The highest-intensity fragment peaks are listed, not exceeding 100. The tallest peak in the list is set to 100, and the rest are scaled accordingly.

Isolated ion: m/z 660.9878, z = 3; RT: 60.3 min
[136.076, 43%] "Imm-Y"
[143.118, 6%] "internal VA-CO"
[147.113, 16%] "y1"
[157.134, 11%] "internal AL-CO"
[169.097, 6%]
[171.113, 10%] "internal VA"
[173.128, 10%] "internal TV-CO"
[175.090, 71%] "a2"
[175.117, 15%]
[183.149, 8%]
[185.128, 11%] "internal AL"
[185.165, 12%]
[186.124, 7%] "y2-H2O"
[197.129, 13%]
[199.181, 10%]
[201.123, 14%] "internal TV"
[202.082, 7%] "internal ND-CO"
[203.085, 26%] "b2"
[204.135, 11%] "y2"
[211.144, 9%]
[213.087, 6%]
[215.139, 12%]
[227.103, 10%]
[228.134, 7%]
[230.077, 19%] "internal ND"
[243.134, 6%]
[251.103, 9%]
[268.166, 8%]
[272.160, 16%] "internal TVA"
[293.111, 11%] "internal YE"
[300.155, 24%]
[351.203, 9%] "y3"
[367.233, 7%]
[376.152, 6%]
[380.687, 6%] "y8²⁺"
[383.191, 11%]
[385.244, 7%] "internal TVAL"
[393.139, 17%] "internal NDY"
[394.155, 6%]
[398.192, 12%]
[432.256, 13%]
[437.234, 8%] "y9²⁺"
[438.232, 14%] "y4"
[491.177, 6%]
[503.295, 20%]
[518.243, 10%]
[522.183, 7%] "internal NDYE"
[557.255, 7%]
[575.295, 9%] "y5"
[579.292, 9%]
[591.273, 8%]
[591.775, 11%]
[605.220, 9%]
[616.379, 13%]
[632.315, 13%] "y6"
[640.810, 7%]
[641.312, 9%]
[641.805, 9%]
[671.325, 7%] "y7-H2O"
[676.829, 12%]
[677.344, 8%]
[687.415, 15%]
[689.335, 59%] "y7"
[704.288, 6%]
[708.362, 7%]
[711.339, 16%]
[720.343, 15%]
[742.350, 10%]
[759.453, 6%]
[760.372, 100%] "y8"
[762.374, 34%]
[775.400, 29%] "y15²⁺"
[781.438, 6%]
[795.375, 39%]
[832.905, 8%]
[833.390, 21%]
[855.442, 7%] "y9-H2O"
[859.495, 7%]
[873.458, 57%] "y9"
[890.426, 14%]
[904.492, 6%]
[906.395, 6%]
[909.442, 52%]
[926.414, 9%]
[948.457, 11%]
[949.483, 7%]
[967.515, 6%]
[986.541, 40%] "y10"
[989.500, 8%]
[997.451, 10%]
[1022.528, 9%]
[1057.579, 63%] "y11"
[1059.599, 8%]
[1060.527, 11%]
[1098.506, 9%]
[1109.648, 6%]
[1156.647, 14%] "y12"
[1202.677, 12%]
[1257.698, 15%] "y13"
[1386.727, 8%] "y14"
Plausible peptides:
  AMNDYETVALIAGGHSFGK (confidence 99%)
PTMs: none; Formula: C87H133N23O28S; Theoretical neutral mass: 1979.9411 Da; Precursor mass error: +0.2 ppm; Explained intensity: 52%; Bonds covered: 16 of 18; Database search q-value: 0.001; Stretches of unproven order: A1-M2, N3-D4

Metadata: Biological source: Maribacter sp. MAR_2009_72. The sample: strain: MAR_2009_72 (DSM 29384); material: cells; medium: HaHa_100V with 0.3 g/L casamino acids; treatment: galactose; dose: 2 g/L; time: harvest at OD600 0.25. Peptides were produced with trypsin as the protease. Recorded with HCD fragmentation (instrument: Q Exactive HF).